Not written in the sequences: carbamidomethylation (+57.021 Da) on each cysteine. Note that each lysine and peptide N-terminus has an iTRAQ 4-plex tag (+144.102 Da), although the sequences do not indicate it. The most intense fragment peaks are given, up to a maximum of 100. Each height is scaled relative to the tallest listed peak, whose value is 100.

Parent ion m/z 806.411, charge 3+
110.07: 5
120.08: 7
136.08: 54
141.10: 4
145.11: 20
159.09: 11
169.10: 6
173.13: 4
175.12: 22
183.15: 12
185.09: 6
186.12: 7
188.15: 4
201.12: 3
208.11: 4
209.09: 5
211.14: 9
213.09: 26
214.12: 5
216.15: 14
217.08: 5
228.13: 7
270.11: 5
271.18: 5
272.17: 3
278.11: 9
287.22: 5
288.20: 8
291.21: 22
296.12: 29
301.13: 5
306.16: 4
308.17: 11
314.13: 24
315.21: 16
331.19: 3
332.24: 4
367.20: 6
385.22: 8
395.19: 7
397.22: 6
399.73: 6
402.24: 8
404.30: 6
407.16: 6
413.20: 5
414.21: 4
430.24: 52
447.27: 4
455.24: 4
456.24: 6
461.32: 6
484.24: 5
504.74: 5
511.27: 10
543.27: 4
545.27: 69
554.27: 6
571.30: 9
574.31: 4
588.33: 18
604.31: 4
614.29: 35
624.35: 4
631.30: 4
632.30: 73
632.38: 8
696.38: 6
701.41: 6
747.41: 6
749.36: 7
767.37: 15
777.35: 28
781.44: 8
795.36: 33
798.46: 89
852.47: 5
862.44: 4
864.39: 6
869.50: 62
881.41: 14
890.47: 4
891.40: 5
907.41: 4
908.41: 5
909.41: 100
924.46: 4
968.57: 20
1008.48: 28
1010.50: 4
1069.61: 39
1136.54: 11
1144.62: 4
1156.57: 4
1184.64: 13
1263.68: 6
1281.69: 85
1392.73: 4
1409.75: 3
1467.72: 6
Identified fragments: {"Imm-Y": 136.08, "internal AP-CO": 141.10, "intact tag": 145.11, "Imm-W": 159.09, "internal AP": 169.10, "internal TV-CO": 173.13, "y1+": 175.12, "internal PI-CO": 183.15, "internal PD-CO": 185.09, "internal NV-CO": 186.12, "a1+": 188.15, "internal TV": 201.12, "internal PI": 211.14, "internal PD": 213.09, "internal NV": 214.12, "b1+": 216.15, "internal DT": 217.08, "internal VQ": 228.13, "y2-NH3+": 271.18, "internal YN": 278.11, "a2+": 287.22, "y2+": 288.20, "internal PDT-H2O": 296.12, "internal WN": 301.13, "internal PDT": 314.13, "b2+": 315.21, "y3-NH3+": 385.22, "internal PIW": 397.22, "y6++": 399.73, "y3+": 402.24, "internal PDTV": 413.20, "internal IWN": 414.21, "b3+": 430.24, "internal PDTVA": 484.24, "internal PIWN": 511.27, "b4+": 545.27, "y4-NH3+": 571.30, "y4+": 588.33, "a5+": 604.31, "b5-H2O+": 614.29, "internal PIWNL": 624.35, "b5+": 632.30, "y12-H2O++": 696.38, "y5+": 701.41, "a6+": 767.37, "b6-H2O+": 777.35, "y6-NH3+": 781.44, "b6+": 795.36, "y6+": 798.46, "y7-NH3+": 852.47, "y7+": 869.50, "a7+": 881.41, "b7-H2O+": 891.40, "b7+": 909.41, "y8+": 968.57, "b8+": 1008.48, "y9+": 1069.61, "b9+": 1136.54, "y10+": 1184.64, "y11-H2O+": 1263.68, "y11+": 1281.69, "y12-NH3+": 1392.73, "y12+": 1409.75}
Putative peptide: AVDDSYNVQPDTVAPIWNLR [almost certain, 99%]
Calculated monoisotopic mass: 2416.2145 Da | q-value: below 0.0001 | Taxon: Mus musculus | Observed mass: 2416.211 Da | Stretches of unproven order: none

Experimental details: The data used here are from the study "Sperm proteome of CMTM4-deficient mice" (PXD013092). Material from Mus musculus was analysed. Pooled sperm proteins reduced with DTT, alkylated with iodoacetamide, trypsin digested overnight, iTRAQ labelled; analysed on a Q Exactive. Conditions of this sample: material: sperm; itraq mix: Cmtm4 knockout and wild type. Cleaved with trypsin. Data were collected on Q Exactive.